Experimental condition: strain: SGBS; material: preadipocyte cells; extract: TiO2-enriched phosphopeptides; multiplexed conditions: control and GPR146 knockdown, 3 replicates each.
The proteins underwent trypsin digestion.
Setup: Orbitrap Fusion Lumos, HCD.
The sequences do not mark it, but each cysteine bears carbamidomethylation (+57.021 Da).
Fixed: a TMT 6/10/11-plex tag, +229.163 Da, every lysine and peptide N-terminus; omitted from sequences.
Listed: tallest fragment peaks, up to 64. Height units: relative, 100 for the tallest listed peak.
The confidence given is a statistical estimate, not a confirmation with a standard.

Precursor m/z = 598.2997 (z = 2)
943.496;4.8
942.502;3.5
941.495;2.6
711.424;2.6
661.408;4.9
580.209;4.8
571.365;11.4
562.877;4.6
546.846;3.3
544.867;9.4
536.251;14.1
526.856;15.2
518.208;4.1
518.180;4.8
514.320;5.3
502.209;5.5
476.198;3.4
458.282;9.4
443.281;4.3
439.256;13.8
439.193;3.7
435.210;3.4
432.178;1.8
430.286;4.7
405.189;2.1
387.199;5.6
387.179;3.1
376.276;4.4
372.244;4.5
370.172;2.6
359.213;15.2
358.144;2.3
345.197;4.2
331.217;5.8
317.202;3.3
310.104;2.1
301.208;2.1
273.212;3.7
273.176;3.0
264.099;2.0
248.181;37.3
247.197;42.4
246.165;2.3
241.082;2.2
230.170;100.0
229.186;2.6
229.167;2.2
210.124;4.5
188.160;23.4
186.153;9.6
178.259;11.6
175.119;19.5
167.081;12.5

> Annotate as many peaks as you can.
y1 +R: 175.12
y3 +PD: 387.20
b1 +E: 359.21
b2 +V: 458.28
b3 +L: 571.37
y3-NH3: 370.17
b5-H3PO4: 711.42
a1: 331.22
a2: 430.29
whole tag: 230.17

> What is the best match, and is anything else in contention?
EVLAS(ph)PDR - 0.95